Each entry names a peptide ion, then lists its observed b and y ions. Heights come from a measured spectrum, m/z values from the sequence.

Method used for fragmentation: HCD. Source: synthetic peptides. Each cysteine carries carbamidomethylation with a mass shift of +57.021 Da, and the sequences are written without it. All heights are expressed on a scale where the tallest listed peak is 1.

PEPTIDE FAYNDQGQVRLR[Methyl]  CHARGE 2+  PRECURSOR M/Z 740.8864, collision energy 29
```
"189.135","0.170" y1
"219.113","0.060" b2
"302.219","0.040" y2
"371.738","0.010" y6++
"382.176","0.020" b3
"435.767","1.000" y7++
"493.281","0.050" y8++
"496.219","0.010" b4
"550.302","0.060" y9++
"611.246","0.050" b5
"631.834","0.080" y10++
"667.352","0.030" y11++
"742.468","0.010" y6
"870.527","0.050" y7
"1179.554","0.040" b10
"1292.638","0.070" b11
```

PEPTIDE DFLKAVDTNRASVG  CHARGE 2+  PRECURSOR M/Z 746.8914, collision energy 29
```
"175.108","0.020" y2
"263.103","0.610" b2
"376.187","0.190" b3
"489.278","0.020" y5
"504.282","0.070" b4
"559.302","0.470" y11++
"575.319","0.250" b5
"580.807","0.040" b10++
"603.321","0.050" y6
"615.844","0.210" y12++
"659.841","0.140" b12++
"674.387","0.100" b6
"689.378","0.120" y13++
"704.369","0.320" y7
"709.375","0.110" b13++
"789.414","0.090" b7
"819.396","0.380" y8
"918.464","0.530" y9
"989.501","1.000" y10
"1117.596","0.300" y11
"1230.680","0.040" y12
```

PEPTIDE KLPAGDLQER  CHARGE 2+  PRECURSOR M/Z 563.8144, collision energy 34
```
"175.119","0.084" y1
"242.186","0.126" b2
"304.162","0.021" y2
"432.220","0.032" y3
"443.225","1.000" y8++
"499.767","0.042" y9++
"545.304","0.179" y4
"660.331","0.032" y5
"717.353","0.274" y6
"788.390","0.284" y7
"885.442","0.905" y8
"998.527","0.063" y9
```

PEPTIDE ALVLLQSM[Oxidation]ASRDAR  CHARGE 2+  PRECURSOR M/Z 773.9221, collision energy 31
```
"175.119","0.100" y1
"185.128","0.080" b2
"246.156","1.000" y2
"284.197","0.150" b3
"361.183","0.020" y3
"397.281","0.100" b4
"510.365","0.060" b5
"638.424","0.020" b6
"909.421","0.010" y8
"1301.688","0.270" b12
"1372.725","0.020" b13
```

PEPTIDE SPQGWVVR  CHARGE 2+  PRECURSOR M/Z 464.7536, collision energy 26
```
"175.119","0.350" y1
"185.092","0.240" b2
"274.187","0.190" y2
"280.171","0.020" y4++
"313.151","0.070" b3
"370.172","0.060" b4
"372.711","0.080" y6++
"373.256","0.400" y3
"421.238","0.950" y7++
"556.251","0.270" b5
"559.335","0.200" y4
"616.357","1.000" y5
"655.320","0.080" b6
"744.415","0.780" y6
"754.388","0.300" b7
"841.468","0.640" y7
```

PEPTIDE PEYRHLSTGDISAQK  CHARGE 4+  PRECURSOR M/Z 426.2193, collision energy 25
```
"147.113","0.050" y1
"217.124","0.050" y4++
"227.103","0.030" b2
"273.666","0.020" y5++
"275.171","0.040" y2
"346.208","0.120" y3
"386.184","0.050" b10+++
"398.709","0.030" b6++
"433.241","0.400" y4
"442.225","0.050" b7++
"452.890","0.010" b12+++
"492.749","0.020" b8++
"521.259","0.050" b9++
"546.267","0.020" b4
"546.325","0.020" y5
"578.773","1.000" b10++
"635.315","0.050" b11++
"683.326","0.020" b5
"796.410","0.020" b6
"1156.538","0.020" b10
```

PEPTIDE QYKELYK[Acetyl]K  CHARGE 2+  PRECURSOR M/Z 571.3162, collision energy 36
```
"147.113","0.720" y1
"317.218","1.000" y2
"480.282","0.380" y3
"507.287","0.040" y7++
"593.366","0.370" y4
"722.408","0.500" y5
"825.414","0.100" b6
"850.503","0.440" y6
"1013.567","0.060" y7
```

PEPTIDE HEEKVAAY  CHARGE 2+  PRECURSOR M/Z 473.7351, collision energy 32
```
"182.081","1.000" y1
"253.118","0.580" y2
"267.109","0.600" b2
"312.161","0.090" b5++
"347.680","0.330" b6++
"383.198","0.230" b7++
"396.151","0.170" b3
"524.246","0.340" b4
"551.319","0.050" y5
"623.315","0.200" b5
"680.361","0.110" y6
"694.352","0.330" b6
"765.389","0.140" b7
"809.404","0.170" y7
```